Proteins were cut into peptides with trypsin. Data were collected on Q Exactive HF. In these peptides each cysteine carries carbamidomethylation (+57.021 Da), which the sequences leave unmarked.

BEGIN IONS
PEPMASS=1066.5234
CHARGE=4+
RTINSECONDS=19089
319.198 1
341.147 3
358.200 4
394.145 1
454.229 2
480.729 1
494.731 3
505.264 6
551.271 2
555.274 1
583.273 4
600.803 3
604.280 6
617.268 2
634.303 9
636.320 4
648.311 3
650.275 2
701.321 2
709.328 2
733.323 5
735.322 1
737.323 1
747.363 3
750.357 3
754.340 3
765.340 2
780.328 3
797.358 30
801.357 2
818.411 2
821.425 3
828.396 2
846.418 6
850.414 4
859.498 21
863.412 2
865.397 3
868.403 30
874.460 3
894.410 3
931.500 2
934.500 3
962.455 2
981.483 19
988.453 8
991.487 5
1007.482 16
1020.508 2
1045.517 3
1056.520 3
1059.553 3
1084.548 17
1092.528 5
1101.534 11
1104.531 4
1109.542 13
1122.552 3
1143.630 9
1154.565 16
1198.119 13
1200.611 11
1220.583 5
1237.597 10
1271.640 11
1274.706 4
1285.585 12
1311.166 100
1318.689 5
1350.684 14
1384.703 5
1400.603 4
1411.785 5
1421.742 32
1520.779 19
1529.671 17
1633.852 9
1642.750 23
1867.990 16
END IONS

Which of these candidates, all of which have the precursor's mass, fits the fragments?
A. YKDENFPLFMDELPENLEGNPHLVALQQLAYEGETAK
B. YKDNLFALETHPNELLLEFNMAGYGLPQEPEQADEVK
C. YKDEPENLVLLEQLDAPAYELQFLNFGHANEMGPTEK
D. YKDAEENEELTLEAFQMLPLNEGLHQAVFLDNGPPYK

A, namely YKDENFPLFMDELPENLEGNPHLVALQQLAYEGETAK. For the b and y ions, the match counts are 28 for A, 1 for B, 1 for C and 0 for D.

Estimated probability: 99%
Explained peaks: y3 319.198, y5 505.264, y6 634.303, y8 868.403, y9 981.483, y10 1109.542, y10^2+ 555.274, y11 1237.597, y12 1350.684, y13 1421.742, y14 1520.779, y15 1633.852, y17 1867.990, y17^2+ 934.500, y20^2+ 1084.548, y22^2+ 1198.119, y24^2+ 1311.166, y24^3+ 874.460, b5 650.275, b6 797.358, b7 894.410, b8 1007.482, b9 1154.565, b10 1285.585, b11 1400.603, b12 1529.671, b12^2+ 765.340, b13 1642.750, y6-NH3 617.268, y10-NH3 1092.528, y11-NH3 1220.583, b6-NH3 780.328, int(PEN) 341.147, int(FMD) 394.145, int(LPEN) 454.229, int(PENLE) 583.273, int(PLFMD) 604.280, int(PLFMDE) 733.323